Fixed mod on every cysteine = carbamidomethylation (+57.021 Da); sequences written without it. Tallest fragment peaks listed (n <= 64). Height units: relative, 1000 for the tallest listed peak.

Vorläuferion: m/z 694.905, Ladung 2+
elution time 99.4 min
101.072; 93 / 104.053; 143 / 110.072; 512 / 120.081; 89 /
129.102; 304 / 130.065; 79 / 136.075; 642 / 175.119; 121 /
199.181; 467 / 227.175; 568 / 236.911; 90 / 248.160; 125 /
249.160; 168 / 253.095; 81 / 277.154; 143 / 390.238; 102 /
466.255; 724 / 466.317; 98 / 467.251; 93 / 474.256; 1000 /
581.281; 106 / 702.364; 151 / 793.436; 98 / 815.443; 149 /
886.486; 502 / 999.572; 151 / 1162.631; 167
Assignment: ILYIAILDPETK
Est. probability: 0.99
Close rivals: -
Formula: C66H109N13O19
Calculated mass: 1387.7963 Da
Bond coverage: 7 of 11
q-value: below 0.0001
Protein: 5'-nucleotidase C-terminal domain-containing protein (IGS65_002255, A0AAX1K3E7)
Organism: Streptococcus mutans
Neutral mass: 1387.795 Da
Order not fixed by the main ion series: L7-D8, P9-E10, T11-K12
Peak identities: 129.102 = y1-H2O; 136.075 = Y immonium; 199.181 = a2; 227.175 = b2; 248.160 = y2; 249.160 = int LY-CO; 277.154 = int LY; 390.238 = b3; 474.256 = y4; 702.364 = y6; 815.443 = y7; 886.486 = y8; 999.572 = y9; 1162.631 = y10

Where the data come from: Sample origin: Streptococcus mutans serotype C. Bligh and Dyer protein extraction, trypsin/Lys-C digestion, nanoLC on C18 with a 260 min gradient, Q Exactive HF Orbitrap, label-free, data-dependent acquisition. Sample details: material: cytoplasmic membrane; medium: Terleckyj defined medium; genotype: sfp deletion. Digestion enzyme: trypsin. Run on Q Exactive HF.